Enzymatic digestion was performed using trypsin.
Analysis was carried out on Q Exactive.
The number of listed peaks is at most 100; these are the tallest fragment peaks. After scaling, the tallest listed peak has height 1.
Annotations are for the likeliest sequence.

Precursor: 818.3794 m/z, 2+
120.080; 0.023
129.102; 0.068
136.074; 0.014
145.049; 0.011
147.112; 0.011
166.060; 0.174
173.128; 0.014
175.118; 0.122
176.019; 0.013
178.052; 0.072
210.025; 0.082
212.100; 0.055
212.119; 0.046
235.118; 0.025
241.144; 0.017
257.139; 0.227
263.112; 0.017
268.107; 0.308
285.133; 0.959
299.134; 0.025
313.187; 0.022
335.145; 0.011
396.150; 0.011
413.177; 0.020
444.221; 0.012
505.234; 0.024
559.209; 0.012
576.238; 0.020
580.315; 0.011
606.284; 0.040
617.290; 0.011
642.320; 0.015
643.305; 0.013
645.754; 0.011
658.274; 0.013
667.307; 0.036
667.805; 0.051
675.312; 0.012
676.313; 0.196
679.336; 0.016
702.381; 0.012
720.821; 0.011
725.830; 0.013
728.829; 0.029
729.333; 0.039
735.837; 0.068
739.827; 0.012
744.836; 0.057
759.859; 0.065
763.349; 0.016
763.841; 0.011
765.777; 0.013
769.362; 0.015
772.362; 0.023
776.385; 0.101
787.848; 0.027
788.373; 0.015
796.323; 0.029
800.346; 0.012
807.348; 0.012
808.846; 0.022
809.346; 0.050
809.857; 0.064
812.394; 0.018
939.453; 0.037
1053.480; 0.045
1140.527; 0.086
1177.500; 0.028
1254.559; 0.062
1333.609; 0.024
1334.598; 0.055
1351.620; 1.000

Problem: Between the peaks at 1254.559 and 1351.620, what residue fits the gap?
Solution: Observed difference: 97.061. Matching residue: proline (P). Residue mass: 97.053.

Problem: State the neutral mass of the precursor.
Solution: Neutral mass = 2 × (m/z − 1.00728) = 1634.744 Da.

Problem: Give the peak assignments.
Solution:
- imm(F), 120.080
- imm(Y), 136.074
- y1, 175.118
- int(PN), 212.100
- int(HP), 235.118
- a2, 257.139
- b2, 285.133
- int(PNS), 299.134
- int(PNSN), 413.177
- y5, 505.234
- int(PNSNY), 576.238
- y6, 606.284
- y13-18^2, 667.307
- y13-17^2, 667.805
- y13^2, 676.313
- y14-18^2, 735.837
- y14^2, 744.836
- y8, 776.385
- precursor-17^2, 809.857
- y9, 939.453
- y10, 1053.480
- y11, 1140.527
- y12, 1254.559
- y13-18, 1333.609
- y13-17, 1334.598
- y13, 1351.620

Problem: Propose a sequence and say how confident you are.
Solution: {"FHPNSNYVATGSADR": "99%"}